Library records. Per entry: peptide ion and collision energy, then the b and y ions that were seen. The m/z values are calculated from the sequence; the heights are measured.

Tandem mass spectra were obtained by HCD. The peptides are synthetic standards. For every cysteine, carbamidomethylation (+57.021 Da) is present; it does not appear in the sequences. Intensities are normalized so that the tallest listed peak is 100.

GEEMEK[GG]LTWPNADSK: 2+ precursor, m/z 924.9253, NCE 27
<peaks>
147.11/3% "y1"
187.07/8% "b2"
234.14/12% "y2"
316.11/14% "b3"
349.17/8% "y3"
420.21/5% "y4"
447.15/2% "b4"
534.25/5% "y5"
576.20/6% "b5"
631.30/100% "y6"
637.33/3% "y10++"
701.85/4% "y11++"
767.37/8% "y12++"
817.38/42% "y7"
818.33/18% "b6"
831.89/4% "y13++"
896.41/3% "y14++"
918.43/45% "y8"
931.42/17% "b7"
1031.52/35% "y9"
1032.47/19% "b8"
1218.55/20% "b9"
1273.65/14% "y10"
1402.70/8% "y11"
1500.68/2% "b12"
1533.74/2% "y12"
</peaks>

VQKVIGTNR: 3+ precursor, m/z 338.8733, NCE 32
<peaks>
175.12/32% "y1"
195.61/1% "y3++"
228.13/8% "b2"
289.16/7% "y2"
356.23/10% "b3"
390.21/11% "y3"
394.24/4% "y7++"
447.23/100% "y4"
455.30/8% "b4"
560.32/70% "y5"
659.38/56% "y6"
787.48/3% "y7"
</peaks>

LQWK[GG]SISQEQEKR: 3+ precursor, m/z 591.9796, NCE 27
<peaks>
175.12/5% "y1"
242.15/27% "b2"
303.21/5% "y2"
452.73/9% "y7++"
552.79/12% "y9++"
560.32/7% "y4"
670.37/2% "b4"
673.85/21% "y10++"
689.36/7% "y5"
757.40/3% "b5"
766.89/100% "y11++"
817.42/5% "y6"
830.92/11% "y12++"
904.45/7% "y7"
1017.53/3% "y8"
1104.56/10% "y9"
</peaks>

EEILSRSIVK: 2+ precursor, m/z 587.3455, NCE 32
<peaks>
259.09/53% "b2"
301.70/3% "y5++"
345.22/6% "y6++"
372.18/19% "b3"
401.76/11% "y7++"
458.30/13% "y8++"
522.82/3% "y9++"
602.40/30% "y5"
689.43/100% "y6"
802.51/71% "y7"
915.60/27% "y8"
1044.64/2% "y9"
</peaks>

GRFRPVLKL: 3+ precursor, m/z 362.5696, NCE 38
<peaks>
132.10/100% "y1"
214.13/59% "b2"
259.15/37% "b4++"
260.20/25% "y2"
307.68/41% "b5++"
357.21/96% "b6++"
361.20/14% "b3"
413.76/20% "b7++"
477.80/25% "b8++"
517.30/12% "b4"
614.35/14% "b5"
713.42/20% "b6"
826.50/16% "b7"
</peaks>

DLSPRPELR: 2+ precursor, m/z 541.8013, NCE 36
<peaks>
175.12/35% "y1"
229.12/25% "b2"
288.20/78% "y2"
316.15/4% "b3"
384.23/13% "y6++"
427.75/8% "y7++"
484.29/100% "y8++"
514.30/29% "y4"
569.30/7% "b5"
666.36/2% "b6"
795.40/42% "b7"
908.48/6% "b8"
</peaks>